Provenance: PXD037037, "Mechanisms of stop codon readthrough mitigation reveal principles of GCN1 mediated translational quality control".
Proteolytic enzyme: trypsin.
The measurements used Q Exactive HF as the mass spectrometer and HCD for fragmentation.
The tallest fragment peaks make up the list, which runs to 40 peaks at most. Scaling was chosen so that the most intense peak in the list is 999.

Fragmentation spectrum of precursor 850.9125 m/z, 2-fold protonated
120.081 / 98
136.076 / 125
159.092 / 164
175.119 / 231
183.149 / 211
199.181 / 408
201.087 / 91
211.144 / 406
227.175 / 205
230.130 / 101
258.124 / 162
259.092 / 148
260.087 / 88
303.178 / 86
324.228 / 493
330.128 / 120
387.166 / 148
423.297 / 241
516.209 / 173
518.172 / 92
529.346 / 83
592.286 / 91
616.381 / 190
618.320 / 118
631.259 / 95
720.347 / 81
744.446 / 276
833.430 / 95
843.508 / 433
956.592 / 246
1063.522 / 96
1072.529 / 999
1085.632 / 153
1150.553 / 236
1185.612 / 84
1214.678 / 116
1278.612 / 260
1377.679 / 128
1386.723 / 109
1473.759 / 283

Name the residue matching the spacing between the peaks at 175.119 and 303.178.
The gap amounts to 128.059; the matching residue is glutamine (Q) at residue mass 128.059.

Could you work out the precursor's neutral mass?
Neutral mass: 1699.810 Da; formula: (m/z − 1.00728) × 2.

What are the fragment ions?
y(1) 175.119, y(2) 303.178, y(5) 618.320, y(9) 1072.529, y(10) 1185.612, b(2) 258.124, b(3) 387.166, b(4) 516.209, a(2) 230.130, internal IPL 324.228, internal AEE 330.128, immonium W 159.092

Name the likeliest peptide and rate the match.
WAEEIPLEDVSEQR
Posterior probability: 99%
Next best: none